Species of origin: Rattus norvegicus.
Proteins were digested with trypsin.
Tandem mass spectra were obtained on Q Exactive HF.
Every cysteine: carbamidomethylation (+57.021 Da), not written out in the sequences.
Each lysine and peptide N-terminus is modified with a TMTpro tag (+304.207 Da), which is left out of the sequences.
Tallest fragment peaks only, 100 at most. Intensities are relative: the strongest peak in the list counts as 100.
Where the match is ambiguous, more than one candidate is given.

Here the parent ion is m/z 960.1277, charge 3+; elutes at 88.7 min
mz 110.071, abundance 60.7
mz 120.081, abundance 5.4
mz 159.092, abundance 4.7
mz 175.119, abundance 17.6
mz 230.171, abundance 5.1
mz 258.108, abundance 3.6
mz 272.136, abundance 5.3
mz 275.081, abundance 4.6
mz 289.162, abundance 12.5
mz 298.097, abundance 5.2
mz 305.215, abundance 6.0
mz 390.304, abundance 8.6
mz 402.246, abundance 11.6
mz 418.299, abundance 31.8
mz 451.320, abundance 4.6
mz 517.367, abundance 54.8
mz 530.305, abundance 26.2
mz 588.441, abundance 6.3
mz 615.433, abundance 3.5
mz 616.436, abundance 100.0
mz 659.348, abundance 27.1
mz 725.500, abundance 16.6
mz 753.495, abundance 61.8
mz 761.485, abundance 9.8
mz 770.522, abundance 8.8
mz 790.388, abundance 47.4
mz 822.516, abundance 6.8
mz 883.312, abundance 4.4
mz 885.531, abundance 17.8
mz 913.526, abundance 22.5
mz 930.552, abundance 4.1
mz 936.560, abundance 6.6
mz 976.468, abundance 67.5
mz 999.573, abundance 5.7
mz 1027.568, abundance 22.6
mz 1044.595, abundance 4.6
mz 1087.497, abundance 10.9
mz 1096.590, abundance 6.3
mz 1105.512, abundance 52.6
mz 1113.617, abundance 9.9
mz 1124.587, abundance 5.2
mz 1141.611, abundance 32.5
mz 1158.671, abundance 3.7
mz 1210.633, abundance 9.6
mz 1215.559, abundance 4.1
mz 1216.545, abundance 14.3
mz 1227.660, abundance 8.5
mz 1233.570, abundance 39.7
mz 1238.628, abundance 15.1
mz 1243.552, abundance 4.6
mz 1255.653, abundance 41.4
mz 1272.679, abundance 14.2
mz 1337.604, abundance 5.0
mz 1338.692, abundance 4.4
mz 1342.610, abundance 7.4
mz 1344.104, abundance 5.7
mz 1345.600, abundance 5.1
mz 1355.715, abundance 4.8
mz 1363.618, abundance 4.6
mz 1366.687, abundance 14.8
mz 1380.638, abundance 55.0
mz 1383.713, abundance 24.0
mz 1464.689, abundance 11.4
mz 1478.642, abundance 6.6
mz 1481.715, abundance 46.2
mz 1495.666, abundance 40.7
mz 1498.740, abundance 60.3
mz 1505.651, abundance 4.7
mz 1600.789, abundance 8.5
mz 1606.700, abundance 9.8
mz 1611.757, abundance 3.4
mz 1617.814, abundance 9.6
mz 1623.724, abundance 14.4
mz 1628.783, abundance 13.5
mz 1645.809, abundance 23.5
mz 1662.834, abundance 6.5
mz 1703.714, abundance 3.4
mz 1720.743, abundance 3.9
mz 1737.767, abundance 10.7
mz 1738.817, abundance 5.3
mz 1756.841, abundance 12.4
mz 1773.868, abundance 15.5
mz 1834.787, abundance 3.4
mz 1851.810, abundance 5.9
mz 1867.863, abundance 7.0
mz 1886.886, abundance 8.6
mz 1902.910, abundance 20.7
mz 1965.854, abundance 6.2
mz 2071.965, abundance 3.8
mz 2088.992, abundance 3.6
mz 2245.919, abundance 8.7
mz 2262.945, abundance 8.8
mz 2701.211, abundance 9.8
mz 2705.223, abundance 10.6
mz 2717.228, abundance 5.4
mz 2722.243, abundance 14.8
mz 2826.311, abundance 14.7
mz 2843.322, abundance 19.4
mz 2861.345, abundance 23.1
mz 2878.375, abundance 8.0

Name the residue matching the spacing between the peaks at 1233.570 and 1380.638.
Subtraction gives 147.068, which matches the residue mass of phenylalanine (F) (147.068).

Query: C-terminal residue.
That is arginine (R).

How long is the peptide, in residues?
Residues: 20.

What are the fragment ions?
175.119 → y1
289.162 → y2
402.246 → y3
530.305 → y4
659.348 → y5
790.388 → y6
976.468 → y7
1105.512 → y8
1233.570 → y9
1380.638 → y10
1495.666 → y11
1623.724 → y12
1737.767 → y13
1851.810 → y14
1965.854 → y15
2262.945 → y17
418.299 → b1
517.367 → b2
616.436 → b3
753.495 → b4
913.526 → b5
1027.568 → b6
1141.611 → b7
1255.653 → b8
1383.713 → b9
1498.740 → b10
1645.809 → b11
1773.868 → b12
1902.910 → b13
2088.992 → b14
272.136 → y2-NH3
1087.497 → y8-H2O
1215.559 → y9-H2O
1216.545 → y9-NH3
1363.618 → y10-NH3
1478.642 → y11-NH3
1606.700 → y12-NH3
1720.743 → y13-NH3
1834.787 → y14-NH3
2245.919 → y17-NH3
1124.587 → b7-NH3
1238.628 → b8-NH3
1366.687 → b9-NH3
1481.715 → b10-NH3
1628.783 → b11-NH3
1756.841 → b12-NH3
2071.965 → b14-NH3
390.304 → a1
588.441 → a3
725.500 → a4
885.531 → a5
999.573 → a6
1113.617 → a7
1227.660 → a8
1355.715 → a9
1617.814 → a11
2878.375 → p
258.108 → internal QE
275.081 → internal CN
298.097 → internal HC
110.071 → Imm-H
120.081 → Imm-F
159.092 → Imm-W
305.215 → tag ion

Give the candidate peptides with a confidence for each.
IVVHCNNNQDFQEWMEQLNR
Chance of being right: 99%
Also possible: none found